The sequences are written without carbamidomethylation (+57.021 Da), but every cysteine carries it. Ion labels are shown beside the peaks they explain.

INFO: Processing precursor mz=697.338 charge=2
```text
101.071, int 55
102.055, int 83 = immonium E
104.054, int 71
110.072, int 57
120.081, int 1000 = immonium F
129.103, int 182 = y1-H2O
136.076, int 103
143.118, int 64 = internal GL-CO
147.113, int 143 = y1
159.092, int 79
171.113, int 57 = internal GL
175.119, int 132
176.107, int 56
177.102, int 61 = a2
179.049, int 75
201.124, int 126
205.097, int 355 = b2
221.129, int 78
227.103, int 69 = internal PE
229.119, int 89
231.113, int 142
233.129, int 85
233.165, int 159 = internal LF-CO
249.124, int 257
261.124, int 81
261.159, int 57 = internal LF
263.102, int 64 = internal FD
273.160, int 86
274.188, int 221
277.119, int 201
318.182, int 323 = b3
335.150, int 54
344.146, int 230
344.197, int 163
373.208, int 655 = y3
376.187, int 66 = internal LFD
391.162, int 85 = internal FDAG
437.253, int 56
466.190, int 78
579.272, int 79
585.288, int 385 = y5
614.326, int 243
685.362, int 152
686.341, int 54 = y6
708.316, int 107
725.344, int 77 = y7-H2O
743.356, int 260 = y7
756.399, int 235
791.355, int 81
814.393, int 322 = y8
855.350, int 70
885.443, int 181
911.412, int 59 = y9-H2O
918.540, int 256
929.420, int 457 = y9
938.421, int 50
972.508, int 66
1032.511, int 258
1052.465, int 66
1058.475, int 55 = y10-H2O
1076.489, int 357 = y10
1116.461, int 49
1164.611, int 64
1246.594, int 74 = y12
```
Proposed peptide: FGLFDAGTPDPEK
ID confidence: 99%
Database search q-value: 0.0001; Cleavage: one end was not made by the enzyme

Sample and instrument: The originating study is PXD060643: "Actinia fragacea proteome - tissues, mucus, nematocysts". The sample derives from Actinia fragacea. The sample: extract: SDT buffer protein extract, trypsin digest. The proteins had been digested by trypsin. Setup: Q Exactive HF, HCD.